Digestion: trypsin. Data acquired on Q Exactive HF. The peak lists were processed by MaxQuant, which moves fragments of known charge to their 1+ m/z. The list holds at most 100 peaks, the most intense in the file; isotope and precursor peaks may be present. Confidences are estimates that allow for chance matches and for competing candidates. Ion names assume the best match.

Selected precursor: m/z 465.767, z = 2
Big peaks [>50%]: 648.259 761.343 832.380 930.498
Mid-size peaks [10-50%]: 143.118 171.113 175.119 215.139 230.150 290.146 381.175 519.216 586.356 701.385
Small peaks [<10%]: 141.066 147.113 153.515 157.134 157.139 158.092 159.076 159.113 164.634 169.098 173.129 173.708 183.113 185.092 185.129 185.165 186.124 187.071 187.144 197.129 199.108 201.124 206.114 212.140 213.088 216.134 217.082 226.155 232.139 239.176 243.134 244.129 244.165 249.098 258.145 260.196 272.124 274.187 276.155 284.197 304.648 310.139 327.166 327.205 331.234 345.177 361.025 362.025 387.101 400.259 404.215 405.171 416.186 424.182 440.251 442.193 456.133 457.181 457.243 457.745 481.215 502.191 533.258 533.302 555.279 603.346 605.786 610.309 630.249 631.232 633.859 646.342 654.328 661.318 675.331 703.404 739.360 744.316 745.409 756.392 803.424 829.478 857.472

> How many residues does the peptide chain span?
9 amino acid residues.

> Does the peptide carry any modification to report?
No, none to report.

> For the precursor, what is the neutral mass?
929.519 Da, where the mass equals 2 times (m/z − 1.00728).

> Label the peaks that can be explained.
147.113 y1, 201.124 y4-NH3++, 212.140 b2-H2O, 230.150 b2, 260.196 y2, 327.166 b3-H2O, 331.234 y3, 345.177 b3, 400.259 y4-H2O, 586.356 y6, 701.385 y7, 829.478 y8

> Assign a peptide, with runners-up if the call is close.
TKDPASALK (prob. 98%)

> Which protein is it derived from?
Pseudouridylate synthase 7 homolog (Pus7, Q91VU7), residues 427 to 435.